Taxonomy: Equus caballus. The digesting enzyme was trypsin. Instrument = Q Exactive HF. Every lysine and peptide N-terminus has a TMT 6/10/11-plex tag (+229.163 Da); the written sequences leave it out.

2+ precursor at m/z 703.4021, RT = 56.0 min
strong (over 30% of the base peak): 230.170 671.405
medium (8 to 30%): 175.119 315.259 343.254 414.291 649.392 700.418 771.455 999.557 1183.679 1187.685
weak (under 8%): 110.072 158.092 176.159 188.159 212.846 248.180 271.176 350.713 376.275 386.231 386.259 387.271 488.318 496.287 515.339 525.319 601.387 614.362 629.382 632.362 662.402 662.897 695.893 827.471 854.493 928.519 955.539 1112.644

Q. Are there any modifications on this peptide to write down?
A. Yes, the peptide carries oxidation on M7.

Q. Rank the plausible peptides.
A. LATNAAM(ox)TVLR
Confidence: 99%

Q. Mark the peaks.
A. 158.092 is y1-NH3, 175.119 is y1, 230.170 is cleaved tag, 271.176 is y2-NH3, 315.259 is a1, 343.254 is b1, 387.271 is y3, 414.291 is b2, 488.318 is y4, 515.339 is b3, 601.387 is a4, 629.382 is b4, 671.405 is precursor-CH4SO^2, 700.418 is b5, 771.455 is b6, 827.471 is y8-CH4SO, 854.493 is b7-CH4SO, 928.519 is y9-CH4SO, 955.539 is b8-CH4SO, 999.557 is y10-CH4SO